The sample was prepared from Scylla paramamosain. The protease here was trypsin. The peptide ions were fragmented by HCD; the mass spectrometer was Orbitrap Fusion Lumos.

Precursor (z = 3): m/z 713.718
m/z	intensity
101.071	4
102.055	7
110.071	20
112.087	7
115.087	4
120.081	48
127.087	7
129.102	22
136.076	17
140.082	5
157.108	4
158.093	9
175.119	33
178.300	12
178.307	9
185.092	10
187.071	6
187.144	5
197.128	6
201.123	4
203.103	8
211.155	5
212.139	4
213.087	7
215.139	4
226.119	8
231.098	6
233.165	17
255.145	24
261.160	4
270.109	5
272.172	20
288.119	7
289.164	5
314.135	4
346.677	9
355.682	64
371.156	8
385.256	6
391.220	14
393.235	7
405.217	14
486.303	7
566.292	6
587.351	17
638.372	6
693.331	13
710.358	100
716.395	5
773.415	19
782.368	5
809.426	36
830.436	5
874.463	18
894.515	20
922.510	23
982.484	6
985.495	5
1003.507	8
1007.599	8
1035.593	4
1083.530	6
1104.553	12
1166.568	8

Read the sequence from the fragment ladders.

The neutral mass is 2138.132 Da for the 3+ precursor at m/z 713.718.

From the C-terminus, the y series, with water plus one proton (19.018) as its origin:
y1 175.119: +156.101 = R
y2 272.172: +97.053 = P
y3 385.256: +113.084 = L/I
y4 486.303: +101.047 = T
y5 587.351: +101.048 = T
y6 716.395: +129.044 = E
y7 773.415: +57.020 = G
y8 874.463: +101.048 = T
y9 1003.507: +129.044 = E
y10 1104.553: +101.046 = T
From the final y ion to the full peptide (MH+): 1034.59 = a gap, not read here

Reading the b ions from the N-terminus, with a proton (1.007) as the start:
b ion 393.235: +392.228 = a gap, not read here
b ion 710.358: +317.123 = possibly M + W (order not shown)
b ion 809.426: +99.068 = V
b ion 922.510: +113.084 = L/I
b ion 1035.593: +113.083 = L/I

Together the steps give [392.228][317.123]VLLTETGETTLPR, with each open stretch written as its mass. Mass does not tell L from I, so L stands for either.

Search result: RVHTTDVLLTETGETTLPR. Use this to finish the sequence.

392.228: RVH, 392.228 by calculation
317.123: TTD, 317.122 by calculation
The whole peptide comes to 2138.133 Da, against 2138.132 measured.

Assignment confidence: 0.99
Assignments: 102.06 = E immonium, 110.07 = H immonium, 112.09 = R-NH3 immonium, 120.08 = b2-NH3(2+), 157.11 = y1-H2O, 158.09 = y1-NH3, 175.12 = y1, 185.09 = internal-TT-H2O, 187.07 = internal-GE, 187.14 = internal-LT-CO, 197.13 = internal-LT-H2O, 203.10 = internal-TT, 213.09 = internal-TE-H2O, 215.14 = internal-LT, 231.10 = internal-TE, 255.15 = y2-NH3, 270.11 = internal-ETG-H2O, 272.17 = y2, 288.12 = internal-ETG, 289.16 = b5-H2O(2+), 346.68 = b6-H2O(2+), 355.68 = b6(2+), 385.26 = y3, 393.24 = b3, 405.22 = b7(2+), 486.30 = y4, 587.35 = y5, 693.33 = b6-NH3, 710.36 = b6, 716.40 = y6, 773.42 = y7, 809.43 = b7, 874.46 = y8, 894.52 = a8, 922.51 = b8, 985.50 = y9-H2O, 1003.51 = y9, 1007.60 = a9, 1035.59 = b9, 1104.55 = y10